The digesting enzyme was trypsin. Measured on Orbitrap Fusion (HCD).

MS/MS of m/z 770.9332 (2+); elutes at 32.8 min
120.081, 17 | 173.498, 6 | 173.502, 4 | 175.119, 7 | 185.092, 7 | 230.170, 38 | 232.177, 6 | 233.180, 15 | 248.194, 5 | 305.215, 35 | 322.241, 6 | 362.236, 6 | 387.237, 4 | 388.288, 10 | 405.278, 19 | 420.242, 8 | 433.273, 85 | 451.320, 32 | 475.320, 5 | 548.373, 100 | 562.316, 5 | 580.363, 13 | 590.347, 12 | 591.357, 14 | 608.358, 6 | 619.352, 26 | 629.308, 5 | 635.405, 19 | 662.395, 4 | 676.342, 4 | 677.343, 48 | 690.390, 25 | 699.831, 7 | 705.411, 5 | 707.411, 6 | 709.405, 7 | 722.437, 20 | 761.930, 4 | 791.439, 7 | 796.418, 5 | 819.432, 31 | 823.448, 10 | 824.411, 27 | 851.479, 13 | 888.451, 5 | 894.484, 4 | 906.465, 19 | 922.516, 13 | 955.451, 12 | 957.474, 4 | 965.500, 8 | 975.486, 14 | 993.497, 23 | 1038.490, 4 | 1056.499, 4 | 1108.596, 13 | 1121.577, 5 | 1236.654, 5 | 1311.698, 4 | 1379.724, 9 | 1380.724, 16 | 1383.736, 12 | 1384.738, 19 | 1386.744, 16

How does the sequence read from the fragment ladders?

The precursor at m/z 770.9332, charge 2+, has a neutral mass of 1539.852 Da.

Starting from water plus a proton (19.018), the y series reads from the C-terminus:
y1 451.320: +432.302 = K(+304.21)
y2 548.373: +97.053 = P
y3 635.405: +87.032 = S
y4 722.437: +87.032 = S
y5 851.479: +129.042 = E
y6 922.516: +71.037 = A
y7 1108.596: +186.080 = W
From the end of the y ladder to the whole peptide (MH+): 432.26 = Q with the terminal +304.21

b ladder as read from the N-terminus, with a proton (1.007) as the base:
b1 433.273: +432.266 = Q with the terminal +304.21
b2 619.352: +186.079 = W
b3 690.390: +71.038 = A
b4 819.432: +129.042 = E
b5 906.465: +87.033 = S
b6 993.497: +87.032 = S
Spacing between the final b ion and MH+ minus water: 529.35 = maybe K(+304.21) + P; order not shown

Matched to (+304.21)-QWAESSPK(+304.21), 1539.854 Da calc.

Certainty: 99%
Assignments: 185.092 internal SP | 305.215 tag ion | 405.278 a(1) | 433.273 b(1) | 451.320 y(1) | 548.373 y(2) | 591.357 a(2) | 619.352 b(2) | 635.405 y(3) | 662.395 a(3) | 690.390 b(3) | 705.411 y(4)-NH3 | 722.437 y(4) | 761.930 prec-H2O^2+ | 791.439 a(4) | 819.432 b(4) | 851.479 y(5) | 888.451 b(5)-H2O | 906.465 b(5) | 922.516 y(6) | 965.500 a(6) | 975.486 b(6)-H2O | 993.497 b(6) | 1108.596 y(7)